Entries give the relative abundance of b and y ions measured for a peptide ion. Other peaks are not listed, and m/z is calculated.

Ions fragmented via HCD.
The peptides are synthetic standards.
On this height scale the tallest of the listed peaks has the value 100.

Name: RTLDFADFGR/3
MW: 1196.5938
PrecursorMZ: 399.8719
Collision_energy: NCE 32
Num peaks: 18
175.119 10 y1+
190.108 1 y3++
232.140 12 y2+
243.637 1 b4++
247.622 1 y4++
258.156 4 b2+
283.140 1 y5++
371.240 9 b3+
379.209 45 y3+
486.267 100 b4+
494.236 46 y4+
521.254 1 y9++
565.273 15 y5+
633.336 31 b5+
704.373 2 b6+
712.341 2 y6+
819.400 3 b7+
827.368 1 y7+

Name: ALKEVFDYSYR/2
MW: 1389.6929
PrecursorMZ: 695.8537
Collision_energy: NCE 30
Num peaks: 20
175.119 7 y1+
185.128 8 b2+
313.223 10 b3+
338.182 3 y2+
425.214 5 y3+
442.266 35 b4+
527.266 1 b9++
541.334 16 b5+
588.278 39 y4+
603.793 89 y9++
660.335 9 y10++
688.403 3 b6+
703.305 22 y5+
803.430 3 b7+
850.373 76 y6+
949.441 74 y7+
966.493 1 b8+
1053.525 1 b9+
1078.484 100 y8+
1206.579 23 y9+

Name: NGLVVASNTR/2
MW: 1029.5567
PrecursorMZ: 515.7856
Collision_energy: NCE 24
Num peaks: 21
172.072 17 b2+
175.119 1 y1+
276.167 1 y2+
285.156 92 b3+
324.177 1 y6++
373.711 2 y7++
384.224 33 b4+
390.210 3 y3+
430.253 1 y8++
458.764 1 y9++
477.242 14 y4+
483.293 5 b5+
548.279 43 y5+
554.330 2 b6+
641.362 1 b7+
647.347 100 y6+
746.416 83 y7+
755.405 1 b8+
856.452 1 b9+
859.500 3 y8+
916.521 1 y9+

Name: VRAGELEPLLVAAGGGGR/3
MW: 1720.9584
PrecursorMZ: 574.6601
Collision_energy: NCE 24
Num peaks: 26
175.119 4 y1+
289.162 4 y3+
322.677 10 y8++
346.183 19 y4+
378.206 4 b7++
379.219 4 y9++
403.205 93 y5+
426.732 25 b8++
474.242 69 y6+
483.274 23 b9++
484.288 25 y11++
539.816 79 b10++
545.279 100 y7+
589.351 65 b11++
624.869 49 b12++
626.362 5 b6+
644.347 60 y8+
660.388 19 b13++
688.898 2 b14++
717.409 4 b15++
755.405 46 b7+
757.432 21 y9+
965.541 36 b9+
967.568 5 y11+
1078.625 32 b10+
1177.694 4 b11+

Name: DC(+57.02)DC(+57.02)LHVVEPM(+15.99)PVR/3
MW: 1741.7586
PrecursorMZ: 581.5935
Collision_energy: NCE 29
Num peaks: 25
175.119 17 y1+
186.124 3 y3++
276.065 46 b2+
308.168 83 y5++
371.240 57 y3+
391.092 4 b3+
401.136 16 b6++
450.671 11 b7++
500.205 3 b8++
518.276 5 y4+
540.287 26 y9++
596.829 5 y10++
615.328 80 y5+
664.207 3 b5+
676.844 23 y11++
734.358 100 y12++
744.371 27 y6+
801.265 22 b6+
814.373 4 y13++
843.439 47 y7+
900.334 21 b7+
942.508 21 y8+
999.402 13 b8+
1079.567 4 y9+
1128.445 21 b9+